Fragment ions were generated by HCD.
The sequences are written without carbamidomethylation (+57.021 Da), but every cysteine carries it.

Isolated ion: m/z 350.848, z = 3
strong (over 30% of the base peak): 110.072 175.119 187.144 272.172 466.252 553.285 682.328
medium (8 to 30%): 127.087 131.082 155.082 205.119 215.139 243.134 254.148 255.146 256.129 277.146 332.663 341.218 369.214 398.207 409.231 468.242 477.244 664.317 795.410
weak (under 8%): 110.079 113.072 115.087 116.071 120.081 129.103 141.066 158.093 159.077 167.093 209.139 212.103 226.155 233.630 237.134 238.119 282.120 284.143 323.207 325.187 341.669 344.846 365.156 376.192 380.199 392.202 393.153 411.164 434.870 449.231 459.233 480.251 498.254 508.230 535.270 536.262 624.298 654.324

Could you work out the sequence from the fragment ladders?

Precursor m/z 350.848, charge 3+, neutral mass 1049.522 Da.

y-ion ladder, read starting at the C-terminus, from H2O plus a proton (19.018):
y1 175.119: +156.101 = R
y2 272.172: +97.053 = P
y3 409.231: +137.059 = H
y4 466.252: +57.021 = G
y5 553.285: +87.033 = S
y6 682.328: +129.043 = E
y7 795.410: +113.082 = L/I
Last y -> MH+ (whole peptide): 255.12 = residues not identified by this step

b series (read from the N-terminus; start 1.007, a proton):
b2 155.082: +154.075 = tentatively G + P, order unknown
b3 256.129: +101.047 = T
b4 369.214: +113.085 = L/I
b5 498.254: +129.040 = E

So far the sequence reads (154.075 Da)TLESGHPR, with masses in place of the unread parts. I and L are not distinguished.

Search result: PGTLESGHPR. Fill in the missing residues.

The gap of 154.075 is PG, calculated 154.074.
Total: 1049.525 Da calculated, 1049.522 Da from the precursor.

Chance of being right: 0.99
Marked peaks: 110.072 immonium H, 127.087 a2, 131.082 internal GT-CO, 141.066 internal GT-H2O, 155.082 b2, 158.093 y1-NH3, 159.077 internal GT, 175.119 y1, 187.144 internal TL-CO, 205.119 y3 2+, 215.139 internal TL, 233.630 y4 2+, 238.119 b3-H2O, 243.134 internal LE, 255.146 y2-NH3, 256.129 b3, 272.172 y2, 277.146 y5 2+, 282.120 internal SGH, 332.663 y6-H2O 2+, 341.218 a4, 341.669 y6 2+, 344.846 parent-H2O 3+, 369.214 b4, 392.202 y3-NH3, 398.207 y7 2+, 409.231 y3, 411.164 internal ESGH, 466.252 y4, 468.242 y9-H2O 2+, 477.244 y9 2+, 498.254 b5, 535.270 y5-H2O, 536.262 y5-NH3, 553.285 y5, 624.298 b7-H2O, 664.317 y6-H2O, 682.328 y6, 795.410 y7